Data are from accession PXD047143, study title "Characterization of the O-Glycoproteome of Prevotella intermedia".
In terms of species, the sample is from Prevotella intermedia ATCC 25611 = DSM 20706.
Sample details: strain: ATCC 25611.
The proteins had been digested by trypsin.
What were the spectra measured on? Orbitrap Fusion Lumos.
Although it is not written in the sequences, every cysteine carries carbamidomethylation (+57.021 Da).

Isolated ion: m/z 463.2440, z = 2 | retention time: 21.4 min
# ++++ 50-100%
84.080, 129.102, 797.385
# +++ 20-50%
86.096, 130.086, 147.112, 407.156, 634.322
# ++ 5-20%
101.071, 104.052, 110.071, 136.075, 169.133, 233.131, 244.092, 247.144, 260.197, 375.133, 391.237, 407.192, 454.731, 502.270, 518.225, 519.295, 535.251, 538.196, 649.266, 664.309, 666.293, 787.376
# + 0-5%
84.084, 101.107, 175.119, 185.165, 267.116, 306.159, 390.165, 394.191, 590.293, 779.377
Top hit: KYDQMLK, very high, 99%
Modifications: none | Precursor neutral mass: 924.473 Da | Order not shown by the fragments: none
Assigned peaks: y1 = 147.112 | y2 = 260.197 | y3 = 391.237 | y4 = 519.295 | y5 = 634.322 | y6 = 797.385 | b3 = 407.192 | b4 = 535.251 | b5 = 666.293 | b6 = 779.377 | y1-H2O = 129.102 | y1-NH3 = 130.086 | y4-NH3 = 502.270 | b3-NH3 = 390.165 | b4-NH3 = 518.225 | b5-NH3 = 649.266 | a1 = 101.107 | p-NH3++ = 454.731 | internal DQ = 244.092 | internal DQM = 375.133 | internal YDQ = 407.156 | internal YDQM = 538.196 | imm K-NH3 = 84.080 | imm L/I = 86.096 | imm Q = 101.071 | imm M = 104.052 | imm Y = 136.075